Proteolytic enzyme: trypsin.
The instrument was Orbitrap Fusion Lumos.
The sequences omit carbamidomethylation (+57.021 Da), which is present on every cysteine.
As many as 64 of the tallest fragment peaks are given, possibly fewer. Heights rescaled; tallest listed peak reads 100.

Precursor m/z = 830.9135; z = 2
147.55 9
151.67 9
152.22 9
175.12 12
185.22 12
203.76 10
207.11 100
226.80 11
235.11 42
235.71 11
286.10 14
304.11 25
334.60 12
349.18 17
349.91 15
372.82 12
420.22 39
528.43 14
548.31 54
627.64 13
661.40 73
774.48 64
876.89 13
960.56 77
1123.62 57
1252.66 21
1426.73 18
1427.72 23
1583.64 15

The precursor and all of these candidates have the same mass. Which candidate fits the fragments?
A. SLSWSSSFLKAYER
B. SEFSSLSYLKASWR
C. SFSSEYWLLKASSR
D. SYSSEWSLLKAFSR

Candidate C: SFSSEYWLLKASSR.

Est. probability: 0.99
What each peak is: 207.11 = a2 | 960.56 = y8 | 661.40 = y6 | 774.48 = y7 | 1123.62 = y9 | 548.31 = y5 | 235.11 = b2 | 420.22 = y4 | 304.11 = internal SSE | 1427.72 = y12 iso1 | 1252.66 = y10 | 1426.73 = y12 | 349.18 = y3 | 286.10 = internal SSE-18 | 175.12 = y1